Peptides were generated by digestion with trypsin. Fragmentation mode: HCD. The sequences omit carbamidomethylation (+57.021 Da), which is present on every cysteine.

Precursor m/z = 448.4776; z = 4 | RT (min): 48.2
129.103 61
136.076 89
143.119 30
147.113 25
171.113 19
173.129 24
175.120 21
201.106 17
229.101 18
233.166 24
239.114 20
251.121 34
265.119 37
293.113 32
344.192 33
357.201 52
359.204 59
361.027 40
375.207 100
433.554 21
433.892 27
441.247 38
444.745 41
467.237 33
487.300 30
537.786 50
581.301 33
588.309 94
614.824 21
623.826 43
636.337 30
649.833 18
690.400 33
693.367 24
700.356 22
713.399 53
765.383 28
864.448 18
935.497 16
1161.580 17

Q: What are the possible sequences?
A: MFITHGVYEPEKPSR
Assignment confidence: very high, 99%
Next best: none close

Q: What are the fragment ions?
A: 136.076 [Imm-Y]; 359.204 [y3]; 713.399 [y6]; 357.201 [y6^2+]; 251.121 [a2]; 467.237 [y12^3+]; 581.301 [y10^2+]; 487.300 [y4]; 765.383 [b13^2+]; 433.892 [y11^3+ 13C]; 700.356 [y12^2+]; 175.120 [y1]; 433.554 [y11^3+]; 649.833 [y11^2+]; 1161.580 [y10]

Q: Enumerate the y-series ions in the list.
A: y1, y3, y4, y6, y10, y11 and y12.

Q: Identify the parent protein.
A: Fanconi anemia group M protein (FANCM, Q8IYD8), residues 640 to 654.

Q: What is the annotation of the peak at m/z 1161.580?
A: Assignment for m/z 1161.580: y10, i.e. the last 10 residues (GVYEPEKPSR), charge 1+.

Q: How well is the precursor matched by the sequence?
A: We calculate m/z 448.4778, so the error is -0.5 ppm.